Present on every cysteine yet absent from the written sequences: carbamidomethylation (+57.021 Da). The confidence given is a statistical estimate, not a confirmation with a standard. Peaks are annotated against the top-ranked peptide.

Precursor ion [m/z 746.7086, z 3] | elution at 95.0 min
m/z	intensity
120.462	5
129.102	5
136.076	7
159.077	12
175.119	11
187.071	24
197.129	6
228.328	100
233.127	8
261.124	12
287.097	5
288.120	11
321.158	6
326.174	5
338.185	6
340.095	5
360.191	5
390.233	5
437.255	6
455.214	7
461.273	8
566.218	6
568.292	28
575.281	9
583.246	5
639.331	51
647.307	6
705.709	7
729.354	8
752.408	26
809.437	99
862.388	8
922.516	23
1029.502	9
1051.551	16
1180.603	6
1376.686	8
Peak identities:
175.119 y1 +R
338.185 y2 +Y
437.255 y3 +V
568.292 y4 +M
639.331 y5 +A
752.408 y6 +L
809.437 y7 +G
922.516 y8 +I
1051.551 y9 +E
1180.603 y10 +E
187.071 b2 +DA
288.120 b3 +T
647.307 b6 +PYV
862.388 b8 +NT
321.158 y2-NH3
159.077 a2
197.129 int(PV)
233.127 int(PY-CO)
261.124 int(PY)
326.174 int(PVE)
360.191 int(PYV)
455.214 int(PVEE)
575.281 int(PYVNT)
136.076 imm(Y)
Suggested sequence: DATPYVNTPVEEIGLAMVYR [99%]
Mods: none
Calculated mass: 2237.1038 Da
Matched intensity: 70%
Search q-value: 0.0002
From protein: LysM domain/BON superfamily protein (NCTC10529_01113, A0AAX2J3G1)
Protein positions: 335-354
Order taken from the database: D1-A2, P4-V6, N7-T8, P9-V10

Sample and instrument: Species: Kingella kingae PYKK081. Digestion was done with trypsin. These spectra were measured on Orbitrap Exploris 480.